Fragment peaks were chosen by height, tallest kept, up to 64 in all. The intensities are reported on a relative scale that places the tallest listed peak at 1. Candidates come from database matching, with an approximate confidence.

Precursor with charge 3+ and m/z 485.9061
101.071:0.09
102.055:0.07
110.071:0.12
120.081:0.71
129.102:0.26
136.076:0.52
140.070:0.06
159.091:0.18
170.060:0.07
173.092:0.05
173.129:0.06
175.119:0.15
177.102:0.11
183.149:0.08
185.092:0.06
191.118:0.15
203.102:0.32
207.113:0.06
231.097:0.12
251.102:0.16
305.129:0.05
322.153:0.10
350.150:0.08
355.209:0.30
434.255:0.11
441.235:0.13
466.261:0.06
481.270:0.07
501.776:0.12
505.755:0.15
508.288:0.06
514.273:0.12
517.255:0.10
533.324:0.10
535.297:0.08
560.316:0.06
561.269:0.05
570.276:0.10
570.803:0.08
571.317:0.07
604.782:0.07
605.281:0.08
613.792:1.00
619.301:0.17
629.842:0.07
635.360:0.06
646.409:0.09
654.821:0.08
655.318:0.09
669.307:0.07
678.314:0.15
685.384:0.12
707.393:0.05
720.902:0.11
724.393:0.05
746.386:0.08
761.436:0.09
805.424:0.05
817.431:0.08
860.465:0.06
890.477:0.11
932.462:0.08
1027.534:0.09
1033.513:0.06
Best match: FAGFTDAWERQK
Posterior probability: 99%
PTMs: none | Error: +1.5 ppm | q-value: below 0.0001 | From protein: Restriction modification system DNA specificity domain (Amuc_1914, B2UNL1) | Residues: 219-230 | Species: Akkermansia muciniphila | Precursor neutral mass: 1454.696 Da | Stretches of unproven order: G3-F4, E9-K12
Peak annotations:
mz,ion
560.316,y4
746.386,y5
817.431,y6
932.462,y7
1033.513,y8
517.255,y8++
619.301,y10++
654.821,y11++
129.102,y1-H2O
191.118,a2
101.071,imm(Q)
102.055,imm(E)
120.081,imm(F)
159.091,imm(W)
655.318,y11++ iso1

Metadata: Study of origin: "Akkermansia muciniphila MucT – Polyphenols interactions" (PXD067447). Biological source: Akkermansia muciniphila ATCC BAA-835. Recorded for this sample: strain: MucT (ATCC BAA-835); material: cells; medium: basal medium; treatment: vehicle control; time: 21 h. Proteolysis: trypsin. The fragmentation method was HCD, and the measurements were made on Orbitrap Exploris 480.